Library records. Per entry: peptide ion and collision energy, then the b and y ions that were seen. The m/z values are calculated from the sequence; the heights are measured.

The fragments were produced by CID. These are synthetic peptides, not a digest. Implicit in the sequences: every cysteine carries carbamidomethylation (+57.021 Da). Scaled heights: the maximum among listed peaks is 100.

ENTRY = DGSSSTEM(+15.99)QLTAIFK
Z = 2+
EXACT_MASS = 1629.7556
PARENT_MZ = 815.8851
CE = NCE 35
#mz,Abundance,annotation
260.0877,5,b3
294.1812,76,y2
347.1198,5,b4
407.2653,51,y3
434.1518,6,b5
478.3024,65,y4
484.2677,8,y8++
535.1995,7,b6
579.3501,95,y5
599.3128,19,y10++
642.8289,14,y11++
664.2421,9,b7
686.3448,47,y12++
692.4341,38,y6
729.8609,25,y13++
758.3716,31,y14++
820.4927,10,y7
939.3360,16,b9
967.5281,69,y8
1052.4200,41,b10
1096.5707,79,y9
1153.4678,35,b11
1197.6184,75,y10
1224.5049,37,b12
1284.6504,50,y11
1337.5890,100,b13
1371.6825,14,y12
1484.6573,40,b14

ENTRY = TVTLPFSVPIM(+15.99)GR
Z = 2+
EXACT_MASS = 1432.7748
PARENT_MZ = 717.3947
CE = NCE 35
#mz,Abundance,annotation
201.1234,1,b2
232.1404,1,y2
302.1711,6,b3
379.1758,1,y3
415.2551,9,b4
492.2599,1,y4
510.2708,19,y9++
512.3079,1,b5
566.8128,8,y10++
589.3126,49,y5
617.3367,9,y11++
659.3763,2,b6
666.8708,1,y12++
688.3810,10,y6
746.4083,3,b7
775.4131,6,y7
845.4767,13,b8
922.4815,3,y8
942.5295,1,b9
1019.5342,100,y9
1055.6135,1,b10
1132.6183,3,y10
1202.6489,1,b11
1233.6660,6,y11
1259.6704,1,b12

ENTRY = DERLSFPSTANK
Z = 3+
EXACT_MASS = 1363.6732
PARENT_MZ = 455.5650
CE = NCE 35
#mz,Abundance,annotation
131.0815,1,y2++
147.1128,1,y1
201.0926,1,b3++
217.1239,1,y4++
245.0768,2,b2
257.6346,1,b4++
261.1557,1,y2
301.1506,5,b5++
309.1663,100,y6++
332.1928,3,y3
374.6848,28,b6++
382.7005,8,y7++
401.1779,1,b3
423.2112,15,b7++
426.2165,4,y8++
433.2405,5,y4
466.7273,4,b8++
482.7585,1,y9++
514.2620,2,b4
517.2511,2,b9++
520.2725,9,y5
552.7697,5,b10++
560.8091,4,y10++
601.2940,18,b5
617.3253,44,y6
625.3304,3,y11++
748.3624,57,b6
764.3937,2,y7
845.4152,1,b7
851.4258,1,y8
932.4472,1,b8

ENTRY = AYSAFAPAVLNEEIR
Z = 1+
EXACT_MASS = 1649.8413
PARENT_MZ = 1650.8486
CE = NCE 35
#mz,Abundance,annotation
540.2453,7,b5
546.2882,15,y4
611.2824,16,b6
660.3311,18,y5
708.3351,8,b7
773.4152,18,y6
779.3723,9,b8
872.4836,25,y7
878.4407,13,b9
943.5208,10,y8
991.5247,5,b10
1040.5735,100,y9
1105.5676,3,b11
1111.6106,47,y10
1234.6102,7,b12
1258.6790,33,y11
1329.7162,37,y12
1363.6528,4,b13
1416.7482,26,y13
1476.7369,1,b14

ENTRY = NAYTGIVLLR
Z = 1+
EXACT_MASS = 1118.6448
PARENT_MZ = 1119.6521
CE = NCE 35
#mz,Abundance,annotation
349.1506,15,b3
401.2871,57,y3
450.1983,23,b4
500.3555,64,y4
507.2198,50,b5
613.4396,55,y5
620.3038,100,b6
670.4610,56,y6
719.3723,84,b7
771.5087,36,y7
832.4564,95,b8
934.5720,40,y8
945.5404,36,b9
1005.6091,68,y9

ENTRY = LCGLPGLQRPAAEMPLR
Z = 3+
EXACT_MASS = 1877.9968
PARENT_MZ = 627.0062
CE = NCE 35
#mz,Abundance,annotation
193.1315,1,y3++
274.1220,6,b2
288.2030,1,y2
323.1731,1,y5++
331.1435,12,b3
385.2558,1,y3
394.2102,1,y7++
444.2275,11,b4
498.2764,3,b9++
516.2963,2,y4
520.7871,2,y9++
541.2803,1,b5
582.3214,3,b11++
584.8164,3,y10++
598.3018,6,b6
617.8399,13,b12++
641.3585,1,y11++
645.3389,1,y5
669.8691,2,y12++
682.3612,1,b13++
711.3858,2,b7
716.3760,1,y6
718.3956,100,y13++
774.9376,5,y14++
787.4131,1,y7
796.4078,2,b15++
803.4483,57,y15++
839.4444,1,b8
852.9498,1,b16++
883.4636,4,y16++
884.4658,3,y8
995.5455,1,b9
1040.5670,1,y9
1163.6354,1,b11
1168.6255,1,y10
1281.7096,1,y11
1338.7311,1,y12
1363.7151,1,b13
1548.8679,1,y14

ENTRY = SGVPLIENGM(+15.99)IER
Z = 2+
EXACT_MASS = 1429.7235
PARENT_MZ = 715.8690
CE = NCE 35
#mz,Abundance,annotation
244.1292,1,b3
304.1616,1,y2
341.1819,1,b4
368.1763,1,y6++
417.2456,1,y3
432.6976,1,y7++
454.2660,2,b5
489.2397,1,y8++
545.7817,1,y9++
564.2810,2,y4
567.3501,6,b6
594.3081,100,y10++
621.3025,2,y5
643.8423,3,y11++
672.3530,1,y12++
696.3926,2,b7
735.3454,4,y6
810.4356,1,b8
864.3880,12,y7
867.4570,1,b9
977.4720,5,y8
1014.4924,1,b10
1090.5562,2,y9
1127.5765,2,b11
1187.6089,7,y10
1256.6191,1,b12
1286.6772,1,y11

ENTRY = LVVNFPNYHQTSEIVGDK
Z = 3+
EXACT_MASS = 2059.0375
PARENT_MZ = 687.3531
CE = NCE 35
#mz,Abundance,annotation
213.1598,10,b2
262.1397,1,y2
266.1605,1,y5++
312.2282,4,b3
319.1612,1,y3
374.1978,1,y7++
418.2296,1,y4
426.2711,3,b4
488.7509,1,y9++
531.3137,1,y5
542.7823,1,b9++
557.2804,4,y10++
573.3395,10,b5
606.8116,1,b10++
638.8120,2,y11++
657.3355,1,b11++
660.3563,1,y6
670.3923,1,b6
695.8335,2,y12++
744.3599,96,y13++
747.3883,1,y7
765.3728,1,b13++
784.4352,1,b7
817.8941,44,y14++
821.9149,1,b14++
848.4360,1,y8
874.9156,100,y15++
899.9598,1,b16++
947.4985,1,b8
957.4733,1,b17++
973.9839,9,y17++
976.4946,1,y9
1084.5575,1,b9
1113.5535,1,y10
1276.6168,1,y11
1529.7383,1,b13

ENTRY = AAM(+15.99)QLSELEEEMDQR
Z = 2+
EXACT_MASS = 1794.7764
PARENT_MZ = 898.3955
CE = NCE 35
#mz,Abundance,annotation
290.1169,2,b3
303.1775,21,y2
418.1755,30,b4
418.2045,30,y3
468.6900,4,y7++
525.2321,1,y8++
531.2595,29,b5
549.2449,34,y4
589.7534,1,y9++
618.2916,12,b6
633.2693,1,y10++
678.2875,44,y5
689.8114,2,y11++
747.3342,25,b7
807.3301,64,y6
827.3584,37,y13++
860.4182,41,b8
936.3727,62,y7
989.4608,41,b9
1049.4568,61,y8
1118.5034,29,b10
1178.4994,32,y9
1247.5460,40,b11
1265.5314,100,y10
1378.5865,49,b12
1378.6155,49,y11
1493.6134,18,b13
1506.6741,10,y12
1621.6720,12,b14

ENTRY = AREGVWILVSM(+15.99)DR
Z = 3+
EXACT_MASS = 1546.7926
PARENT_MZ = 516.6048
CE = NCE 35
#mz,Abundance,annotation
175.1190,3,y1
179.0977,1,b3++
219.0943,1,y3++
228.1455,4,b2
257.1426,1,b5++
262.6103,2,y4++
290.1459,13,y2
312.1445,15,y5++
350.1823,3,b6++
357.1881,1,b3
368.6866,25,y6++
406.7243,45,b7++
414.2096,2,b4
425.2286,7,y7++
437.1813,25,y3
463.2664,100,b8++
512.8005,1,b9++
513.2780,1,b5
524.2133,72,y4
556.3166,23,b10++
596.3132,1,y10++
623.2817,84,y5
629.8343,23,b11++
660.8345,1,y11++
687.3477,5,b12++
699.3573,11,b6
736.3658,29,y6
812.4413,28,b7
849.4499,1,y7
925.5254,17,b8
1024.5939,1,b9
1111.6259,1,b10

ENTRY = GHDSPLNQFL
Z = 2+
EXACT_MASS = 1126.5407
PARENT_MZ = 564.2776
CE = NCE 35
#mz,Abundance,annotation
195.0876,1,b2
279.1703,24,y2
304.1454,1,b6++
310.1146,1,b3
361.1668,1,b7++
397.1466,9,b4
407.2289,23,y3
425.1961,14,b8++
494.1994,1,b5
498.7303,100,b9++
521.2719,10,y4
535.7669,4,y9++
607.2834,14,b6
634.3559,1,y5
721.3264,12,b7
731.4086,10,y6
818.4407,1,y7
849.3849,43,b8
933.4677,1,y8
996.4534,7,b9

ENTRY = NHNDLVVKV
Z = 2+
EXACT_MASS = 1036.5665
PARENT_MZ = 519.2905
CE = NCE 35
#mz,Abundance,annotation
241.0931,1,b4++
246.1812,35,y2
252.1091,24,b2
279.2047,1,y5++
345.2496,18,y3
347.1694,1,b6++
366.1520,2,b3
393.7396,1,y7++
396.7036,2,b7++
444.3181,8,y4
460.7511,3,b8++
462.2691,21,y8++
481.1790,11,b4
557.4021,12,y5
594.2631,10,b5
672.4291,7,y6
693.3315,50,b6
786.4720,38,y7
792.3999,100,b7
920.4948,3,b8
923.5309,1,y8

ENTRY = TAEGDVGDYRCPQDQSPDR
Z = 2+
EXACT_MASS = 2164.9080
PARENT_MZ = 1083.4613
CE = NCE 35
#mz,Abundance,annotation
302.1347,1,b3
359.1561,1,b4
387.1987,2,y3
474.1831,2,b5
474.2307,2,y4
551.7327,1,y9++
573.2515,2,b6
602.2892,44,y5
629.7833,2,y10++
630.2729,2,b7
661.2775,1,b12++
711.3149,100,y11++
717.3162,2,y6
725.3068,1,b13++
745.2999,4,b8
768.8284,1,y12++
797.3392,2,y13++
845.3748,1,y7
846.8495,69,b15++
846.8734,69,y14++
890.3656,1,b16++
904.3868,1,y15++
908.3632,1,b9
932.8976,22,y16++
938.8920,1,b17++
942.4276,11,y8
996.4054,1,b18++
997.4189,2,y17++
1032.9374,1,y18++
1064.4644,4,b10
1102.4583,7,y9
1224.4950,3,b11
1258.5593,1,y10
1321.5477,1,b12
1421.6227,9,y11
1449.6063,1,b13
1536.6495,1,y12
1564.6333,47,b14
1593.6710,1,y13
1692.6919,2,b15
1692.7395,2,y14
1779.7239,1,b16
1876.7766,1,b17
1991.8036,8,b18
1993.8304,1,y17